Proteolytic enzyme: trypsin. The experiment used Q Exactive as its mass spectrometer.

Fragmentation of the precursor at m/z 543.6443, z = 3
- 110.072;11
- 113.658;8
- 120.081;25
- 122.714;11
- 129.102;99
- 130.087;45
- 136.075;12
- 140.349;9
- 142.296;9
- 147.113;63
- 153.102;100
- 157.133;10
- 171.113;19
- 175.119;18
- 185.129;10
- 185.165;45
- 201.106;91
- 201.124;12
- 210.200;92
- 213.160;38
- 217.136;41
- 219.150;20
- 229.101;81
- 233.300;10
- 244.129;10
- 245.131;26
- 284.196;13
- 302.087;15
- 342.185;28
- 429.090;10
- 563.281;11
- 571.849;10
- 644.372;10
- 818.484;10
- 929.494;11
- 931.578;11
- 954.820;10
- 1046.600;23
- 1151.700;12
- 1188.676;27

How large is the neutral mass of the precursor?
A neutral mass of 1627.911 Da follows from (m/z − 1.00728) × 3.

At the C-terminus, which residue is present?
K (lysine).

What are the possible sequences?
PMLVAADIYRPAAIK
Confidence in the match: 99%

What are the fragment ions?
129.102 [y1-H2O] | 201.106 [a2] | 229.101 [b2] | 147.113 [y1] | 130.087 [y1-NH3] | 342.185 [b3] | 1188.676 [y11] | 1046.600 [y9] | 284.196 [int LVA] | 136.075 [immonium Y] | 931.578 [y8] | 818.484 [y7] | 644.372 [y12++]